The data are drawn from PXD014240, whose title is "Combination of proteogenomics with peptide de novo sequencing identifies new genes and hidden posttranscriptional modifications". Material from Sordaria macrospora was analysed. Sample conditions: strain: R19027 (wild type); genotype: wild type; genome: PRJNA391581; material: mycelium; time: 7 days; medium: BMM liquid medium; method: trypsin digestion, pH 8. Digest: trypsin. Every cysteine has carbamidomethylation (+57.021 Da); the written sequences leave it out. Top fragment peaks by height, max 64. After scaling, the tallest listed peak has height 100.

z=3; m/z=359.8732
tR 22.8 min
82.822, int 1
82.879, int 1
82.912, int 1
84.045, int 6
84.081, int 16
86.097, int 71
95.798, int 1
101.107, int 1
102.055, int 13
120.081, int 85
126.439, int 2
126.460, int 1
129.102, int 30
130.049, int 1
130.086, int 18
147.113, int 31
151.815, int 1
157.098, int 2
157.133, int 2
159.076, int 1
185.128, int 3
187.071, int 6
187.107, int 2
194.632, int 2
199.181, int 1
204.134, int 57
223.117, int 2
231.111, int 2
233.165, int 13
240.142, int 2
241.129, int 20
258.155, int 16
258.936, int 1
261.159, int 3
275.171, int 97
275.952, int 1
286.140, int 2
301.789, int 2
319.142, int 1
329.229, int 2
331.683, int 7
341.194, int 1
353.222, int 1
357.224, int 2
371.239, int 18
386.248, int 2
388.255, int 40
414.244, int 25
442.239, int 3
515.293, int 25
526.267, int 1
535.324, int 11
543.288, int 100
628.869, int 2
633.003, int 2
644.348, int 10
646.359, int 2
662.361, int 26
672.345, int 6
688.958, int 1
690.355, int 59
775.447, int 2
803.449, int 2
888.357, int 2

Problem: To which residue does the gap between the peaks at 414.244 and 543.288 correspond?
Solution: Delta = 129.044; match: glutamate (E) (residue mass 129.043).

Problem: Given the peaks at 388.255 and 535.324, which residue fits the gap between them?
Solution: The difference is 147.069, which corresponds to phenylalanine (F), residue mass 147.068.

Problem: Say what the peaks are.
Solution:
147.113  y1+ +K
204.134  y2+ +G
275.171  y3+ +A
388.255  y4+ +L
194.632  y4++
535.324  y5+ +F
258.155  b2+ +TR
357.224  b3+ +V
414.244  b4+ +G
543.288  b5+ +E
690.355  b6+ +F
129.102  y1-H2O+
130.086  y1-NH3+
187.107  y2-NH3+
646.359  y6-H2O+
240.142  b2-H2O+
241.129  b2-NH3+
526.267  b5-NH3+
672.345  b6-H2O+
329.229  a3+
386.248  a4+
515.293  a5+
662.361  a6+
157.098  VG internal
157.133  LA-CO internal
159.076  GE-CO internal
185.128  LA internal
187.071  GE internal
233.165  FL-CO internal
261.159  FL internal
286.140  VGE internal
442.239  RVGE internal
84.045  immonium E-H2O
84.081  immonium K-NH3
86.097  immonium L/I
101.107  immonium K
102.055  immonium E
120.081  immonium F

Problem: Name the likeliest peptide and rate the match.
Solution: TRVGEFLAGK
Match probability: 99%

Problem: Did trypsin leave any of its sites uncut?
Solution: 1 missed, following R2.